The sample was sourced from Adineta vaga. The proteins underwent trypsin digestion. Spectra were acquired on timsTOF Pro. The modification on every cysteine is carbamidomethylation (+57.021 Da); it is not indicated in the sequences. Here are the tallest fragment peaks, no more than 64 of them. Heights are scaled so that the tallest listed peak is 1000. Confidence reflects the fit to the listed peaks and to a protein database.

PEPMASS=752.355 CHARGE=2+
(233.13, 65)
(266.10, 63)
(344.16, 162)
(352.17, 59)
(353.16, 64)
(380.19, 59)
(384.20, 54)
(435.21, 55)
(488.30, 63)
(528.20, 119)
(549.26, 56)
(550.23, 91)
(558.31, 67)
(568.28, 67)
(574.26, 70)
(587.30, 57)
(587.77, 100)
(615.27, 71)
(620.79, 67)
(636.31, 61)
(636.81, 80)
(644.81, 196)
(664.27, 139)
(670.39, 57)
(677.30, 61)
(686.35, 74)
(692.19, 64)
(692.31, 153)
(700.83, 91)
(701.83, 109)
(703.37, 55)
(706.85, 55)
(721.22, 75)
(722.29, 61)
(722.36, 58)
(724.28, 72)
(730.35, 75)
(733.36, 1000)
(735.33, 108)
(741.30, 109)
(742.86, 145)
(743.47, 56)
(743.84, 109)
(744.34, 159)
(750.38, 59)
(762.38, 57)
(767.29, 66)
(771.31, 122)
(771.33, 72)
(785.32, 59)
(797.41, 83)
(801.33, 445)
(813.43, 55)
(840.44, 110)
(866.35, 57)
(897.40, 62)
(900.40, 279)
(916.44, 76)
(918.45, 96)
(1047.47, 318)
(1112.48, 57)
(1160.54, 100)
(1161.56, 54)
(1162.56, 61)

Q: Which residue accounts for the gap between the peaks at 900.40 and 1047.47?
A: The spacing of 147.07 matches phenylalanine (F), whose residue mass is 147.07.

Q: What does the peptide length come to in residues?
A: It contains 12 residues.

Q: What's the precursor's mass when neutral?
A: (m/z − 1.00728) × 2 = 1502.695 Da.

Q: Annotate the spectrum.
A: 344.16 is b3+, 384.20 is int. FVH, 615.27 is b10++, 644.81 is y10++, 664.27 is y5+, 686.35 is b6-NH3+, 701.83 is y11++, 703.37 is b6+, 743.84 is parent-NH3++, 744.34 is parent-NH3++ isotope, 801.33 is y6+, 840.44 is b7+, 900.40 is y7+, 1047.47 is y8+, 1160.54 is y9+

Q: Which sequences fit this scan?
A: TNQLFVHDNCQK - 0.99

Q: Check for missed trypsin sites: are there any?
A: None.

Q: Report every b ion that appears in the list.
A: b3, b6, b7 and b10.

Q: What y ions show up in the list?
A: y5, y6, y7, y8, y9, y10 and y11.

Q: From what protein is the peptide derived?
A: Uncharacterized protein (EDS130_LOCUS22685, A0A814SZ35, Adineta ricciae), residues 1663 to 1674; it is shared, with other genes numbering 8.